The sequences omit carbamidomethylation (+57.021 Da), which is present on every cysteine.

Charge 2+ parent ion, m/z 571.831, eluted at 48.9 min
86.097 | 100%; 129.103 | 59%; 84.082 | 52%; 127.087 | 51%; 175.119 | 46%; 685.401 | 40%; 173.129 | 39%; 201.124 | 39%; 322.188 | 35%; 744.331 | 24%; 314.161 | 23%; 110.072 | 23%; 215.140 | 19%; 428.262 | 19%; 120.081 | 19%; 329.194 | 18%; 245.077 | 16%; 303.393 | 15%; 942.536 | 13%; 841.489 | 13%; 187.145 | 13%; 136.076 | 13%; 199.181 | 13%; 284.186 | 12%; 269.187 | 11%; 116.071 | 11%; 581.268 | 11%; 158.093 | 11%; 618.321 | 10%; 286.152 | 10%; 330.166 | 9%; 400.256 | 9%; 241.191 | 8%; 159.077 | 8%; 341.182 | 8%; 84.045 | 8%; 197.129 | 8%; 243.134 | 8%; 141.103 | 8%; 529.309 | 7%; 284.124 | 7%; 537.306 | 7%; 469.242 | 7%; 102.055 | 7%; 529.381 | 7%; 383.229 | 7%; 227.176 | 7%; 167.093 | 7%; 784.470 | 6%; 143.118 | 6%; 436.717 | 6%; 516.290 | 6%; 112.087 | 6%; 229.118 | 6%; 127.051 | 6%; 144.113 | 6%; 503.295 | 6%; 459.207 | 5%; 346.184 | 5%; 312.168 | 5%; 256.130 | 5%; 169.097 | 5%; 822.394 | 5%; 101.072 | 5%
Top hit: SITGVGTVPVGR (prob. 0.95)
Mods: none | Formula: C49H87N15O16 | Monoisotopic mass: 1141.6455 Da | Intensity explained: 34% | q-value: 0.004 | Observed mass: 1141.647 Da | Peptide ends: one end was not made by the enzyme
Annotated peaks:
ion	m/z
imm L/I	86.097
imm R-17	112.087
y_1-17	158.093
a_2	173.129
y_1	175.119
b_2	201.124
b_4-18	341.182
y_4	428.262
y_7	685.401
y_8	784.470
y_9	841.489
y_10	942.536

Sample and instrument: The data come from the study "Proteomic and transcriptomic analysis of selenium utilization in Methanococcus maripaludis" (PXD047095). The sample was taken from Methanococcus maripaludis. The study asks which genes and proteins of the methanogenic archaeon Methanococcus maripaludis respond to selenium supply. Five replicate cultures grown with selenite (culture 0) were serially passaged eight times in selenium-free medium (cultures 1 to 8), and the proteome and transcriptome of selenium-adequate and selenium-depleted cells were compared. Selenium sources and putative transporter mutants were further tested with a reporter strain. Cell pellets lysed in urea/thiourea, reduced with DTT, alkylated with iodoacetamide, trypsin digested, ZipTip C18 desalted; nanoLC on Acclaim PepMap C18 with label-free DDA on a Q Exactive HF via NanoMate. The sample: strain: JJ (DSM 2067); genome: CP026606; material: cells; medium: McSe medium. The digestion used trypsin. Method used for fragmentation: HCD.